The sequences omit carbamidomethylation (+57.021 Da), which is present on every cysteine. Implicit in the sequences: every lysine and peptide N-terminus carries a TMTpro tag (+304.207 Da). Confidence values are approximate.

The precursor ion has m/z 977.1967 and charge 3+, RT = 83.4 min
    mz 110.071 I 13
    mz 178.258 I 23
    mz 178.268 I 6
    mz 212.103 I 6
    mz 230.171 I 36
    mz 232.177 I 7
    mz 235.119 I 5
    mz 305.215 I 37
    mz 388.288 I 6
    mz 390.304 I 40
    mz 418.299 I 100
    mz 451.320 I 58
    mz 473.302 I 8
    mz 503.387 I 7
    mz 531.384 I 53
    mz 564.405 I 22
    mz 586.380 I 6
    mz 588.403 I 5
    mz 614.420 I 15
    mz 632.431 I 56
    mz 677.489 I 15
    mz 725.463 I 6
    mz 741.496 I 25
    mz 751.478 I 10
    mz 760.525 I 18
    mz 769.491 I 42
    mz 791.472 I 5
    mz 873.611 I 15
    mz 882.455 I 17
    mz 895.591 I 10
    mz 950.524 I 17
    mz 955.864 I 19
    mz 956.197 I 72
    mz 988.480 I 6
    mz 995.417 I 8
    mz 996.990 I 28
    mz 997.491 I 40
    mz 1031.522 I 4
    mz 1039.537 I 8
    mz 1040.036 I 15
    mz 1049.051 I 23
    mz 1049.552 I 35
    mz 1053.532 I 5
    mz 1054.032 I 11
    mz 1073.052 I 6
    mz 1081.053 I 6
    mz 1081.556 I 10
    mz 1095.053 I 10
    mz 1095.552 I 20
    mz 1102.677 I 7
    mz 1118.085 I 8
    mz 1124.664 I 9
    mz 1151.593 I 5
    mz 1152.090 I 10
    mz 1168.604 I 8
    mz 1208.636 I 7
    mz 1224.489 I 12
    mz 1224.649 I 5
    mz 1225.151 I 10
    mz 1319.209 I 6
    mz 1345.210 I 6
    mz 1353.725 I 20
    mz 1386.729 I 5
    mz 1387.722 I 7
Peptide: IITHPNFNGNTLDNDIM(+15.99)LIK, carrying a sodium ion in place of a proton (+21.982 Da) at an undetermined site
ID confidence: 0.90
Not ruled out: none
Source protein: Trypsin (P00761)
Taxon: Sus scrofa
What each peak is: 451.320 y(1), 564.405 y(2), 677.489 y(3), 1081.053 y(16)^2+, 418.299 b(1), 531.384 b(2), 632.431 b(3), 769.491 b(4), 882.455 b(13)^2+, 996.990 b(15)^2+, 1053.532 b(16)^2+, 760.525 y(4)-CH4SO, 873.611 y(5)-CH4SO, 1102.677 y(7)-CH4SO, 1049.051 y(16)-CH4SO^2+, 614.420 b(3)-H2O, 751.478 b(4)-H2O, 988.480 b(15)-NH3^2+, 390.304 a(1), 503.387 a(2), 741.496 a(4), 955.864 precursor-CH4SO^3+, 212.103 internal-PN, 235.119 internal-HP, 110.071 immonium H, 305.215 whole tag, 997.491 b(15)^2+ 13C, 1049.552 y(16)-CH4SO^2+ 13C, 1054.032 b(16)^2+ 13C, 1081.556 y(16)^2+ 13C

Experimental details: Organism of origin: Mus musculus. Sample details: material: heart. The proteins underwent trypsin digestion. Peptides were fragmented with HCD and the spectra were recorded on Orbitrap Fusion Lumos.